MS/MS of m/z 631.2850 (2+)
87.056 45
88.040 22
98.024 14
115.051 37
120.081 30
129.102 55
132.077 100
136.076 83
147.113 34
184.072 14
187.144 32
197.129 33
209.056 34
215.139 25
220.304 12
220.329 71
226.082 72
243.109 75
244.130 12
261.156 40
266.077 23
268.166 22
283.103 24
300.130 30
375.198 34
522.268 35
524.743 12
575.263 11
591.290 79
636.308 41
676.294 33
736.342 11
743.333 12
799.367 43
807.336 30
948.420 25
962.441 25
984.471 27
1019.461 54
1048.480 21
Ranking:
- NQGYYNFNNK (confident, 99%)
Mods: none
Chemical formula: C56H76N16O18
Theoretical neutral mass: 1260.5523 Da
Precursor mass error: +2.5 ppm
Cleavages seen: 8 of 9
Source protein: PDZ and LIM domain protein Zasp (Zasp52, A1ZA47)
Observed mass: 1260.555 Da
Order taken from the database: N1-Q2
Peak labels: 147.11: y1 | 261.16: y2 | 375.20: y3 | 522.27: y4 | 636.31: y5 | 799.37: y6 | 962.44: y7 | 1019.46: y8 | 243.11: b2 | 300.13: b3 | 129.10: y1-H2O | 244.13: y2-NH3 | 226.08: b2-NH3 | 283.10: b3-NH3 | 87.06: a1 | 120.08: imm(F) | 136.08: imm(Y)

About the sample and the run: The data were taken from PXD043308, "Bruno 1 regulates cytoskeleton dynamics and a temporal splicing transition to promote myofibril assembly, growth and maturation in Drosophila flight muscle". Sample: Drosophila melanogaster. Sample details: material: flight muscle. Protein cleavage by trypsin. How were the spectra acquired? On Q Exactive HF, using HCD.